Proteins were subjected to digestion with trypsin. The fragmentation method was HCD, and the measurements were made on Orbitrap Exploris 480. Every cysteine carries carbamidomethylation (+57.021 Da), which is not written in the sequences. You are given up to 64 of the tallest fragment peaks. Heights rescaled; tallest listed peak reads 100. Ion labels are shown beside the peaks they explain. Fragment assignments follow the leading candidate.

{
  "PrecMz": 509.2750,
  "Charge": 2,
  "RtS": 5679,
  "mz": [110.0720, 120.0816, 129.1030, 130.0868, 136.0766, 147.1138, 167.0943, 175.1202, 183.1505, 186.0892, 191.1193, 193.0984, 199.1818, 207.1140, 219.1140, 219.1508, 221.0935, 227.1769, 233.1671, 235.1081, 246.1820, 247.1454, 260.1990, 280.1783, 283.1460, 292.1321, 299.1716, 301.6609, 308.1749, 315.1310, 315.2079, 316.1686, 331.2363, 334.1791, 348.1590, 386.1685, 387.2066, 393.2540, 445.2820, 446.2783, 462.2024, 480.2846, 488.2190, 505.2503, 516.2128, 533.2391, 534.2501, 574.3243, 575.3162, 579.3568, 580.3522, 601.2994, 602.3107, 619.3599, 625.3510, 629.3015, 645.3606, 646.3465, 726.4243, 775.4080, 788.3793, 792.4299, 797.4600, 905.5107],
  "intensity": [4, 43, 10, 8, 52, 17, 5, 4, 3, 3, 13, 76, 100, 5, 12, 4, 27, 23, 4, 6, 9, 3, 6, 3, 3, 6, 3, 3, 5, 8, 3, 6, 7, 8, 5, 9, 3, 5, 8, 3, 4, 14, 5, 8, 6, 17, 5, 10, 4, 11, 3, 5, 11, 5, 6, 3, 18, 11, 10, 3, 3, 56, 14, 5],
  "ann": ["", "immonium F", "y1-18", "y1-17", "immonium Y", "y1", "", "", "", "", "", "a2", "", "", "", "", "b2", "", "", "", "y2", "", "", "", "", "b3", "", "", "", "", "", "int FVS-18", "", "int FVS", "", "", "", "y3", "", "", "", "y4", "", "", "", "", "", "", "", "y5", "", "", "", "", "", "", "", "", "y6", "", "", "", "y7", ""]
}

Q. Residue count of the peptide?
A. The peptide is 9 residues long.

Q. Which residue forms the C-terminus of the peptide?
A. K = lysine.

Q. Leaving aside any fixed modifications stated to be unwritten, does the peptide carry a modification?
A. The answer is no.

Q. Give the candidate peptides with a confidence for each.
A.
  GYAFVSFVK - 0.99
Looks chimeric with: LIFAENAIK (2+), giving 227.1769 -> b2 | 260.1990 -> y2 | 331.2363 -> y3 | 445.2820 -> b4 | 574.3243 -> b5 | 645.3606 -> y6 | 792.4299 -> y7 | 905.5107 -> y8